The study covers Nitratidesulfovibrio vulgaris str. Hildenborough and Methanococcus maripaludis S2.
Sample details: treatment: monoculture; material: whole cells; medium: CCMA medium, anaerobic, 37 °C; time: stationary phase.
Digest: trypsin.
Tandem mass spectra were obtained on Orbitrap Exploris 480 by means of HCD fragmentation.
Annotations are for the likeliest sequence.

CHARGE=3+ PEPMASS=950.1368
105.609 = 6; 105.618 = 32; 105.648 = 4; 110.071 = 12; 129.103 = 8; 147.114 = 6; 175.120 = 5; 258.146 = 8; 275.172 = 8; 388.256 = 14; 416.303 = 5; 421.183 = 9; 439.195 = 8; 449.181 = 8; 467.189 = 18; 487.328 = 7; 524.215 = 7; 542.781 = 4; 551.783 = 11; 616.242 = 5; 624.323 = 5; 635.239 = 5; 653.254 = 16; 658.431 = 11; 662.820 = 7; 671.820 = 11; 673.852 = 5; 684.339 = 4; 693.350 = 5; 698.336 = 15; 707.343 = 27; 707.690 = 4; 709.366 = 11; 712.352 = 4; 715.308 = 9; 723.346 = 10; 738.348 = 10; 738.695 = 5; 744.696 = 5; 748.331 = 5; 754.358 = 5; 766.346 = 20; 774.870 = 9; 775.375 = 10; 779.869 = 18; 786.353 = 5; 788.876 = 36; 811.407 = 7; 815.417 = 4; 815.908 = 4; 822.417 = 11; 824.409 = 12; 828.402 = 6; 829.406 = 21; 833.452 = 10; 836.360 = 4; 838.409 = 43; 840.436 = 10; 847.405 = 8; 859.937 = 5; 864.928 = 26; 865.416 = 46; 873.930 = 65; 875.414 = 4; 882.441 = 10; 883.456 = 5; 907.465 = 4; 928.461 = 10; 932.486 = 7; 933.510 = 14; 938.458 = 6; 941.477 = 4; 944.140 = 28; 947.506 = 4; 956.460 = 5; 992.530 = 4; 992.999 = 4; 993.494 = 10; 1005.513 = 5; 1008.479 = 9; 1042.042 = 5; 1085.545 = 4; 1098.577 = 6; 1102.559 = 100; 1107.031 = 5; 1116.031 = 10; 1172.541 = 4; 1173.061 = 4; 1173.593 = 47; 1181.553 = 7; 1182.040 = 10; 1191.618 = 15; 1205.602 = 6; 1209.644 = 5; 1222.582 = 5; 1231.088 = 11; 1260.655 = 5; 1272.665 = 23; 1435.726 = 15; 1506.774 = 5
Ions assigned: 110.071 = immonium H | 129.103 = y1-H2O | 147.114 = y1 | 258.146 = y2-NH3 | 275.172 = y2 | 388.256 = y3 | 421.183 = internal PDHA | 439.195 = a4 | 449.181 = b4-H2O | 467.189 = b4 | 487.328 = y4 | 524.215 = b5 | 542.781 = y10-H2O++ | 551.783 = y10++ | 616.242 = internal PGDSQM | 635.239 = b6-H2O | 653.254 = b6 | 662.820 = b12-H2O++ | 671.820 = b12++ | 698.336 = b13-H2O++ | 707.343 = b13++ | 709.366 = y13-H2O++ | 738.348 = a7 | 748.331 = b7-H2O | 766.346 = b7 | 779.869 = b14-H2O++ | 788.876 = b14++ | 822.417 = y15++ | 829.406 = b15-H2O++ | 833.452 = y7 | 838.409 = b15++ | 840.436 = y23+++ | 847.405 = b8-H2O | 864.928 = b16-H2O++ | 865.416 = b8 | 873.930 = b16++ | 928.461 = y17++ | 944.140 = prec-H2O+++ | 993.494 = b9 | 1005.513 = y9 | 1008.479 = b19++ | 1042.042 = y19++ | 1085.545 = y10-NH3 | 1098.577 = y20++ | 1102.559 = y10 | 1107.031 = b21-H2O++ | 1116.031 = b21++ | 1172.541 = b22-H2O++ | 1173.593 = y11 | 1181.553 = b22++ | 1191.618 = y22++ | 1205.602 = b11 | 1222.582 = b23-NH3++ | 1231.088 = b23++ | 1272.665 = y12 | 1435.726 = y13 | 1506.774 = y14
Top candidate: EAEHGEIVKPDHAYVAPGDSQMVLQK, probability 99%
Molecular formula: C124H194N34O41S
Calculated mass: 2847.3861 Da
Precursor error: +0.9 ppm
Share of listed intensity explained: 76%
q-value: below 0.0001
Protein: Protein-glutamate methylesterase/protein-glutamine glutaminase (cheB, P62647)
Taxon: Methanococcus maripaludis
Measured neutral mass: 2847.389 Da
Order not shown by the fragments: E1-E3, P10-D11, G18-D19, S20-Q21